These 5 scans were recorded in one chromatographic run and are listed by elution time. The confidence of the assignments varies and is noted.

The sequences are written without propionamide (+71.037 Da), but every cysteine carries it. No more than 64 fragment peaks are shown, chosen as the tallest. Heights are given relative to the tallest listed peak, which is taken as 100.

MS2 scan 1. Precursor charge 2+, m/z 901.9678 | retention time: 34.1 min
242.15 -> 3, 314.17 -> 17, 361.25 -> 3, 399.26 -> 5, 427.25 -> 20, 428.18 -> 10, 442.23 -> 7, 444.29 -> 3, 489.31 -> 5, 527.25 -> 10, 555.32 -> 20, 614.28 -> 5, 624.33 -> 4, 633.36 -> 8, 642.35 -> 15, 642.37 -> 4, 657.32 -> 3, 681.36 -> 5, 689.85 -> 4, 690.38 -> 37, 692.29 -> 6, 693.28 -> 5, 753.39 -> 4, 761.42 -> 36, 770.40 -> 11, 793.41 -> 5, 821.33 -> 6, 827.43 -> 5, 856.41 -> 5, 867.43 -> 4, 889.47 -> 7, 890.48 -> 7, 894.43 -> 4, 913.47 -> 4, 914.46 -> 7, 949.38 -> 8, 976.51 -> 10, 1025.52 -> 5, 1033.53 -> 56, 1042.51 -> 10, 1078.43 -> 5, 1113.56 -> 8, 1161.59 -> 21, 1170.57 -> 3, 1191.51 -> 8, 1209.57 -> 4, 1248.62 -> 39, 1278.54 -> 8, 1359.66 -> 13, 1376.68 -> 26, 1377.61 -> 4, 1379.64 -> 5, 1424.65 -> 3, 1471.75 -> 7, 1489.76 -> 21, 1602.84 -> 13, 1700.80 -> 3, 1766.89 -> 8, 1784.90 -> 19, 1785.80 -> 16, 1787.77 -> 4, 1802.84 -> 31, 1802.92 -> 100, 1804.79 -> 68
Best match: EAILQSKEGECQQLR
Probability: 90%
Share of listed intensity explained: 39% | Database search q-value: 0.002 | Source protein: FYVE and coiled-coil domain-containing protein 1 (FYCO1, Q9BQS8) | Organism: Homo sapiens | Measured neutral mass: 1801.921 Da
Ion assignments:
242.15 -> 3 "?", 314.17 -> 17 "b(3)", 361.25 -> 3 "?", 399.26 -> 5 "a(4)", 427.25 -> 20 "b(4)", 428.18 -> 10 "?", 442.23 -> 7 "?", 444.29 -> 3 "?", 489.31 -> 5 "?", 527.25 -> 10 "?", 555.32 -> 20 "b(5)", 614.28 -> 5 "?", 624.33 -> 4 "b(6)-H2O", 633.36 -> 8 "?", 642.35 -> 15 "b(6)", 642.37 -> 4 "?", 657.32 -> 3 "?", 681.36 -> 5 "?", 689.85 -> 4 "?", 690.38 -> 37 "?", 692.29 -> 6 "?", 693.28 -> 5 "?", 753.39 -> 4 "?", 761.42 -> 36 "?", 770.40 -> 11 "?", 793.41 -> 5 "y(13)-NH3^2", 821.33 -> 6 "?", 827.43 -> 5 "?", 856.41 -> 5 "?", 867.43 -> 4 "?", 889.47 -> 7 "?", 890.48 -> 7 "?", 894.43 -> 4 "?", 913.47 -> 4 "?", 914.46 -> 7 "?", 949.38 -> 8 "?", 976.51 -> 10 "?", 1025.52 -> 5 "?", 1033.53 -> 56 "?", 1042.51 -> 10 "?", 1078.43 -> 5 "?", 1113.56 -> 8 "?", 1161.59 -> 21 "y(9)", 1170.57 -> 3 "?", 1191.51 -> 8 "?", 1209.57 -> 4 "?", 1248.62 -> 39 "y(10)", 1278.54 -> 8 "?", 1359.66 -> 13 "y(11)-NH3", 1376.68 -> 26 "y(11)", 1377.61 -> 4 "?", 1379.64 -> 5 "?", 1424.65 -> 3 "?", 1471.75 -> 7 "y(12)-H2O", 1489.76 -> 21 "y(12)", 1602.84 -> 13 "y(13)", 1700.80 -> 3 "?", 1766.89 -> 8 "?", 1784.90 -> 19 "?", 1785.80 -> 16 "?", 1787.77 -> 4 "?", 1802.84 -> 31 "?", 1802.92 -> 100 "p", 1804.79 -> 68 "?"

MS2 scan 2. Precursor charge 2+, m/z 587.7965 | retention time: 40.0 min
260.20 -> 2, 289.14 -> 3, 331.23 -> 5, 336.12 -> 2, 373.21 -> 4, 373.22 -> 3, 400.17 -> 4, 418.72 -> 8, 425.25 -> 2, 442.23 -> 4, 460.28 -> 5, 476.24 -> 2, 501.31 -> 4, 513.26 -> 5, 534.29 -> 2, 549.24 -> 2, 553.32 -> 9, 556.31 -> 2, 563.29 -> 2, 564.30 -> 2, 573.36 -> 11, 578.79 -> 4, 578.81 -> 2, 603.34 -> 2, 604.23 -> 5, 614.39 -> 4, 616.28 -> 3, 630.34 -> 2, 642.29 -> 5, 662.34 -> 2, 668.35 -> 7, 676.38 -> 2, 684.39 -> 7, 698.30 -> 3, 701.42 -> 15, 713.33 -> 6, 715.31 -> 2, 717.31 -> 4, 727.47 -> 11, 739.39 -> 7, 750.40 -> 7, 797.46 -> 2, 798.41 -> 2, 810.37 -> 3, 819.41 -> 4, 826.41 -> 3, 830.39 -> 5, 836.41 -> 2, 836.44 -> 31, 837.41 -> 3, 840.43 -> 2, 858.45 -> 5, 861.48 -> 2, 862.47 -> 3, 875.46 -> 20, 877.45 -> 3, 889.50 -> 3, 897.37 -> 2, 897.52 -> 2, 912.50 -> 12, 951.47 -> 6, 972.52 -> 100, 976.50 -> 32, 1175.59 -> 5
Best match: DSPCQLEALK
Probability: 99%
Share of listed intensity explained: 43% | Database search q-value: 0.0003 | Source protein: Ribonuclease inhibitor (RNH1, P13489) | Organism: Homo sapiens | Measured neutral mass: 1173.578 Da
Ion assignments:
260.20 -> 2 "y(2)", 289.14 -> 3 "?", 331.23 -> 5 "y(3)", 336.12 -> 2 "?", 373.21 -> 4 "?", 373.22 -> 3 "?", 400.17 -> 4 "?", 418.72 -> 8 "?", 425.25 -> 2 "?", 442.23 -> 4 "int(QLEA)", 460.28 -> 5 "y(4)", 476.24 -> 2 "?", 501.31 -> 4 "?", 513.26 -> 5 "?", 534.29 -> 2 "?", 549.24 -> 2 "?", 553.32 -> 9 "?", 556.31 -> 2 "?", 563.29 -> 2 "?", 564.30 -> 2 "?", 573.36 -> 11 "y(5)", 578.79 -> 4 "p-H2O^2", 578.81 -> 2 "?", 603.34 -> 2 "?", 604.23 -> 5 "?", 614.39 -> 4 "?", 616.28 -> 3 "?", 630.34 -> 2 "?", 642.29 -> 5 "int(PCQLE)", 662.34 -> 2 "?", 668.35 -> 7 "?", 676.38 -> 2 "?", 684.39 -> 7 "y(6)-NH3", 698.30 -> 3 "?", 701.42 -> 15 "y(6)", 713.33 -> 6 "?", 715.31 -> 2 "b(6)", 717.31 -> 4 "?", 727.47 -> 11 "?", 739.39 -> 7 "?", 750.40 -> 7 "?", 797.46 -> 2 "?", 798.41 -> 2 "?", 810.37 -> 3 "?", 819.41 -> 4 "?", 826.41 -> 3 "?", 830.39 -> 5 "?", 836.41 -> 2 "?", 836.44 -> 31 "?", 837.41 -> 3 "?", 840.43 -> 2 "?", 858.45 -> 5 "y(7)-NH3", 861.48 -> 2 "?", 862.47 -> 3 "?", 875.46 -> 20 "y(7)", 877.45 -> 3 "?", 889.50 -> 3 "?", 897.37 -> 2 "b(8)-H2O", 897.52 -> 2 "?", 912.50 -> 12 "?", 951.47 -> 6 "?", 972.52 -> 100 "y(8)", 976.50 -> 32 "?", 1175.59 -> 5 "?"

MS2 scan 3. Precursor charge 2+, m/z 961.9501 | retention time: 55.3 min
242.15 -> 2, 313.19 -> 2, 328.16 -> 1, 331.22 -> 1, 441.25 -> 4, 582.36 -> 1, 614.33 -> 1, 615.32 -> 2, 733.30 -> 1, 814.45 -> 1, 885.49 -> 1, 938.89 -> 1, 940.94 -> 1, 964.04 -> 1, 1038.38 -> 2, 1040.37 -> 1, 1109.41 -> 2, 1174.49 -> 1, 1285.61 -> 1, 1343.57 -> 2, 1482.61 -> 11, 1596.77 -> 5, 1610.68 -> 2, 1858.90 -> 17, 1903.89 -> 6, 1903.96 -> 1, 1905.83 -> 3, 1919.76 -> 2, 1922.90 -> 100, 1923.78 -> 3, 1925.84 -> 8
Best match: GIAAQPLYAGYCNHENM
Probability: 90%
Share of listed intensity explained: 15% | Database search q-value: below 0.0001 | Source protein: Beta-hexosaminidase subunit beta (HEXB, P07686) | Organism: Homo sapiens | Measured neutral mass: 1921.886 Da
Ion assignments:
242.15 -> 2 "b(3)", 313.19 -> 2 "b(4)", 328.16 -> 1 "?", 331.22 -> 1 "?", 441.25 -> 4 "b(5)", 582.36 -> 1 "?", 614.33 -> 1 "?", 615.32 -> 2 "?", 733.30 -> 1 "y(12)-NH3^2", 814.45 -> 1 "b(8)", 885.49 -> 1 "b(9)", 938.89 -> 1 "?", 940.94 -> 1 "?", 964.04 -> 1 "?", 1038.38 -> 2 "y(8)", 1040.37 -> 1 "?", 1109.41 -> 2 "y(9)", 1174.49 -> 1 "?", 1285.61 -> 1 "?", 1343.57 -> 2 "?", 1482.61 -> 11 "y(12)", 1596.77 -> 5 "?", 1610.68 -> 2 "y(13)", 1858.90 -> 17 "?", 1903.89 -> 6 "?", 1903.96 -> 1 "?", 1905.83 -> 3 "?", 1919.76 -> 2 "?", 1922.90 -> 100 "?", 1923.78 -> 3 "?", 1925.84 -> 8 "?"

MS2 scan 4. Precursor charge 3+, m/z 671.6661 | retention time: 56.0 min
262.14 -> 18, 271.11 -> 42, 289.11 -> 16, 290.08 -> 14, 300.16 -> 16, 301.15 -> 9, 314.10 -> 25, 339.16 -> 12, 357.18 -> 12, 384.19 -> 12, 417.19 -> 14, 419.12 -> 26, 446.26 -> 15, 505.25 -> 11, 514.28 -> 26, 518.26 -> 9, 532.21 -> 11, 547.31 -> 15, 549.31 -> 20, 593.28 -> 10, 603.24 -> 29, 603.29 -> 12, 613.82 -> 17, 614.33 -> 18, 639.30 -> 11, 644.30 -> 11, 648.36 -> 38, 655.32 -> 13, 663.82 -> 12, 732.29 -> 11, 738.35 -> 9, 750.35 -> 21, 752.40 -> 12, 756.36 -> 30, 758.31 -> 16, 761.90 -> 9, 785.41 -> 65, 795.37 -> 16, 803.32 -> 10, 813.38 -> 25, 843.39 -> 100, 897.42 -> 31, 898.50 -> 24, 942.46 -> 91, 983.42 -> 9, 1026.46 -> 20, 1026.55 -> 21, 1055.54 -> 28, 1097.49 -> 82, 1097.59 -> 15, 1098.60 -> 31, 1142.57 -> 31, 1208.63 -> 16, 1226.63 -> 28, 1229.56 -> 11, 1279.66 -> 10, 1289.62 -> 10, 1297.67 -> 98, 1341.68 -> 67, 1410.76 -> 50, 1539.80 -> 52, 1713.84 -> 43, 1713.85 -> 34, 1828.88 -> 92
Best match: ALDCELAEAQLHTTAIDK
Probability: 99%
Share of listed intensity explained: 49% | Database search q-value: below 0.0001 | Source protein: E3 ubiquitin-protein ligase UBR1 (UBR1, Q8IWV7) | Organism: Homo sapiens | Measured neutral mass: 2011.976 Da
Ion assignments:
262.14 -> 18 "y(2)", 271.11 -> 42 "?", 289.11 -> 16 "?", 290.08 -> 14 "int(DC)", 300.16 -> 16 "b(3)", 301.15 -> 9 "?", 314.10 -> 25 "?", 339.16 -> 12 "?", 357.18 -> 12 "?", 384.19 -> 12 "?", 417.19 -> 14 "?", 419.12 -> 26 "int(DCE)", 446.26 -> 15 "y(4)", 505.25 -> 11 "?", 514.28 -> 26 "?", 518.26 -> 9 "?", 532.21 -> 11 "int(LDCE)", 547.31 -> 15 "y(5)", 549.31 -> 20 "y(10)^2", 593.28 -> 10 "?", 603.24 -> 29 "b(5)", 603.29 -> 12 "?", 613.82 -> 17 "y(11)^2", 614.33 -> 18 "y(11)^2 13C", 639.30 -> 11 "?", 644.30 -> 11 "?", 648.36 -> 38 "y(6)", 655.32 -> 13 "?", 663.82 -> 12 "?", 732.29 -> 11 "?", 738.35 -> 9 "?", 750.35 -> 21 "?", 752.40 -> 12 "?", 756.36 -> 30 "?", 758.31 -> 16 "?", 761.90 -> 9 "y(14)-NH3^2", 785.41 -> 65 "y(7)", 795.37 -> 16 "?", 803.32 -> 10 "?", 813.38 -> 25 "?", 843.39 -> 100 "?", 897.42 -> 31 "?", 898.50 -> 24 "y(8)", 942.46 -> 91 "?", 983.42 -> 9 "?", 1026.46 -> 20 "?", 1026.55 -> 21 "y(9)", 1055.54 -> 28 "?", 1097.49 -> 82 "b(10)-H2O", 1097.59 -> 15 "y(10)", 1098.60 -> 31 "?", 1142.57 -> 31 "?", 1208.63 -> 16 "y(11)-H2O", 1226.63 -> 28 "y(11)", 1229.56 -> 11 "?", 1279.66 -> 10 "y(12)-H2O", 1289.62 -> 10 "?", 1297.67 -> 98 "y(12)", 1341.68 -> 67 "?", 1410.76 -> 50 "y(13)", 1539.80 -> 52 "y(14)", 1713.84 -> 43 "?", 1713.85 -> 34 "y(15)", 1828.88 -> 92 "y(16)"

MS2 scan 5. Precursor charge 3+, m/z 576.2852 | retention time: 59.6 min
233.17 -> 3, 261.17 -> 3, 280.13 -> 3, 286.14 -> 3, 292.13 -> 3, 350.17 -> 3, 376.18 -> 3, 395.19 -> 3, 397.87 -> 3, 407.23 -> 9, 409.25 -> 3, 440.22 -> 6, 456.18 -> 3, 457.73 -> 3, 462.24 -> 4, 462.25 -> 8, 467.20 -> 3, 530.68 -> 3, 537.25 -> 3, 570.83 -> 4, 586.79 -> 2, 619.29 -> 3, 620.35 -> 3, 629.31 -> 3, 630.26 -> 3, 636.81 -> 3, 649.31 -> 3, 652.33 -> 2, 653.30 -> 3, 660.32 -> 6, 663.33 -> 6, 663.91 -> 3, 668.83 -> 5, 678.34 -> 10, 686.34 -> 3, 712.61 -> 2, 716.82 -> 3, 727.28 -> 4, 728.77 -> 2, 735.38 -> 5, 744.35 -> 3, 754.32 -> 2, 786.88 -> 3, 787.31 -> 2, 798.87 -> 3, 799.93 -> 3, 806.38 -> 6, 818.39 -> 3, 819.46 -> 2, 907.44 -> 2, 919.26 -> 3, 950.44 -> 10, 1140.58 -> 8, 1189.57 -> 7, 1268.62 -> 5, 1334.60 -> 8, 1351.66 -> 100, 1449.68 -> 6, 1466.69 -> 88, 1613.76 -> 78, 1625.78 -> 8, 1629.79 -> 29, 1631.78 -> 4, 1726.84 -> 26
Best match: IFDPDRYQMVICR
Probability: 65%
Measured neutral mass: 1725.834 Da
Ion assignments:
233.17 -> 3 "a(2)", 261.17 -> 3 "?", 280.13 -> 3 "?", 286.14 -> 3 "?", 292.13 -> 3 "?", 350.17 -> 3 "?", 376.18 -> 3 "b(3)", 395.19 -> 3 "?", 397.87 -> 3 "?", 407.23 -> 9 "?", 409.25 -> 3 "?", 440.22 -> 6 "?", 456.18 -> 3 "?", 457.73 -> 3 "?", 462.24 -> 4 "?", 462.25 -> 8 "y(3)", 467.20 -> 3 "?", 530.68 -> 3 "?", 537.25 -> 3 "?", 570.83 -> 4 "?", 586.79 -> 2 "?", 619.29 -> 3 "y(9)-NH3^2", 620.35 -> 3 "?", 629.31 -> 3 "?", 630.26 -> 3 "?", 636.81 -> 3 "?", 649.31 -> 3 "?", 652.33 -> 2 "?", 653.30 -> 3 "?", 660.32 -> 6 "?", 663.33 -> 6 "?", 663.91 -> 3 "?", 668.83 -> 5 "?", 678.34 -> 10 "?", 686.34 -> 3 "?", 712.61 -> 2 "?", 716.82 -> 3 "?", 727.28 -> 4 "?", 728.77 -> 2 "?", 735.38 -> 5 "?", 744.35 -> 3 "b(6)", 754.32 -> 2 "?", 786.88 -> 3 "?", 787.31 -> 2 "?", 798.87 -> 3 "y(12)-NH3^2", 799.93 -> 3 "?", 806.38 -> 6 "?", 818.39 -> 3 "?", 819.46 -> 2 "?", 907.44 -> 2 "b(7)", 919.26 -> 3 "?", 950.44 -> 10 "?", 1140.58 -> 8 "?", 1189.57 -> 7 "?", 1268.62 -> 5 "?", 1334.60 -> 8 "?", 1351.66 -> 100 "y(10)", 1449.68 -> 6 "y(11)-NH3", 1466.69 -> 88 "y(11)", 1613.76 -> 78 "y(12)", 1625.78 -> 8 "?", 1629.79 -> 29 "?", 1631.78 -> 4 "?", 1726.84 -> 26 "p"

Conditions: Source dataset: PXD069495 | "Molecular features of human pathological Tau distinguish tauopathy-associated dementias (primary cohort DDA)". The biological source of the sample is Homo sapiens. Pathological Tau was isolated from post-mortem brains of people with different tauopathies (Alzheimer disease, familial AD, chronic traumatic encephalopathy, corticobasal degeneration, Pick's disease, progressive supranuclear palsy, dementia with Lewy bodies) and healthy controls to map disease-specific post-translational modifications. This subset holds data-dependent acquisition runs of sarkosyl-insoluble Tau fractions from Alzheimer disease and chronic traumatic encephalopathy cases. Cortex homogenised, sarkosyl-insoluble fraction isolated by ultracentrifugation, FASP trypsin digestion with acrylamide alkylation, C18 desalting; nanoElute C18 90 min gradient on timsTOF Pro in DDA-PASEF mode. Sample details: material: cerebral cortex; clinical group: chronic traumatic encephalopathy; extract: sarkosyl-insoluble fraction. Enzymatic digestion was performed using trypsin. The instrument was timsTOF Pro.